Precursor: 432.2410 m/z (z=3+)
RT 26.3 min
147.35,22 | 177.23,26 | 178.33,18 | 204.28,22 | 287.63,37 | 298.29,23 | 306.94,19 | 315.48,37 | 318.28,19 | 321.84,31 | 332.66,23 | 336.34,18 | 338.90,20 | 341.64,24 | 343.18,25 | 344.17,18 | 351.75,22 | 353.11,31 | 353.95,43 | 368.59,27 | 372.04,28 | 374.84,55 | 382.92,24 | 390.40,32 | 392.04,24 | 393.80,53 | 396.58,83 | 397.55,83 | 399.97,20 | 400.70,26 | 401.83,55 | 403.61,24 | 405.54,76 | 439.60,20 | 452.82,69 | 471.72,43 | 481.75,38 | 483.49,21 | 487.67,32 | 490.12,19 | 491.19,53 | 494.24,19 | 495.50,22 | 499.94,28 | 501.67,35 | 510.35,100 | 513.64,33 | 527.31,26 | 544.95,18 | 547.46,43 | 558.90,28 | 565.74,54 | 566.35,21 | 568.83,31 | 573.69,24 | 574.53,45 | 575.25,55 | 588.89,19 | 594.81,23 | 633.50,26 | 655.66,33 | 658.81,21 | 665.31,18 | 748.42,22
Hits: unassigned
Precursor neutral mass: 1293.701 Da

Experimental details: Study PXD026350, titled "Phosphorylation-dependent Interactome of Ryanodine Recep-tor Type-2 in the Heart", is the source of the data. Organism(s): Mus musculus. Cleavage enzyme: trypsin. Instrument = LTQ Orbitrap Discovery; fragmentation = CID. Low-resolution MS/MS; allow 0.5 m/z on fragment masses.